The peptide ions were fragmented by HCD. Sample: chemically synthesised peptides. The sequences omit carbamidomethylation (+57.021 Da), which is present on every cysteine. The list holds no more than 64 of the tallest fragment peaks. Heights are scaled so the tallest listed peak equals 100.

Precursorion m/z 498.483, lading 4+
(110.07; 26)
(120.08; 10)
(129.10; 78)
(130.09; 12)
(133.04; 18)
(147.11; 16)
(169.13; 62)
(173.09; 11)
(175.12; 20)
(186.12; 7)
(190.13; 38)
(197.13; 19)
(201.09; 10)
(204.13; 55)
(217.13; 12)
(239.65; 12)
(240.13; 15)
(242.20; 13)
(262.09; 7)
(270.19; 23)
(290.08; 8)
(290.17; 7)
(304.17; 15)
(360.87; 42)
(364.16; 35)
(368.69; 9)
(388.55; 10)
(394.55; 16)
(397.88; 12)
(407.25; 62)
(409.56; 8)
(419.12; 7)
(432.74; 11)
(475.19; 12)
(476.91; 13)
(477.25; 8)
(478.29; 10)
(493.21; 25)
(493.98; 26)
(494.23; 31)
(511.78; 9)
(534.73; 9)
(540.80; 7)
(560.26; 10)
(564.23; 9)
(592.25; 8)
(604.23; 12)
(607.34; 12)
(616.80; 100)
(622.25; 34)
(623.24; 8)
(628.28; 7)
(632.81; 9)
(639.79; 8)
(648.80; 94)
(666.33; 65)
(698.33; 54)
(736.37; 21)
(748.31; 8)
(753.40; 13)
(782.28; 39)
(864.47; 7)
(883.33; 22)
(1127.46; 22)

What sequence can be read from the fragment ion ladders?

With a charge of 4+, the precursor at m/z 498.483 amounts to 1989.903 Da as a neutral molecule.

y series, C-terminal residue first, counted from water plus a proton (19.018):
y1 147.11: +128.09 = K
y3 364.16: +217.05 = a gap that may be C(+57.02) + G (this step gives no order)
y4 493.21: +129.05 = E
y5 622.25: +129.04 = E
y6 782.28: +160.03 = C(+57.02)
y7 883.33: +101.05 = T
y9 1127.46: +244.13 = a gap that may be F + P, or L/I + M (this step gives no order)
From the end of the y ladder to the whole peptide (MH+): 863.45 = an open gap

Here is the b series, read from the N-terminus and starting from a proton (1.007):
b2 270.19: +269.18 = a gap that may be L/I + R (this step gives no order)
b3 407.25: +137.06 = H
b4 478.29: +71.04 = A
b5 607.34: +129.05 = E
b6 736.37: +129.03 = E
b7 864.47: +128.10 = K

Together the steps give {269.18}HAEEK{244.13}TCEE{217.05}K, with each open stretch written as its mass.

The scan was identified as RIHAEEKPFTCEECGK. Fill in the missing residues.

The gap of 269.18 is RI, calculated 269.185.
The gap of 244.13 is PF, calculated 244.121.
The gap of 217.05 is C[+57.0215]G, calculated 217.052.
Whole peptide: calculated 1989.904 Da, measured 1989.903.

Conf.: high
What each peak is:
ion	m/z
y1	147.11
y3	364.16
y4	493.21
y5	622.25
y6	782.28
y7	883.33
y9	1127.46
y9^2	564.23
y10^2	628.28
b2	270.19
b3	407.25
b4	478.29
b4^2	239.65
b5	607.34
b5^2	304.17
b6	736.37
b6^2	368.69
b7	864.47
b7^2	432.74
y1-H2O	129.10
y1-NH3	130.09
y2-H2O	186.12
y4-H2O	475.19
y5-H2O	604.23
y12-H2O^2	748.31
a2	242.20
parent-H2O^4	493.98
parent-NH3^4	494.23
int(AE-CO)	173.09
int(AE)	201.09
int(TC)	262.09
int(CE)	290.08
int(CEE)	419.12
immonium H	110.07
immonium F	120.08
immonium C(cam)	133.04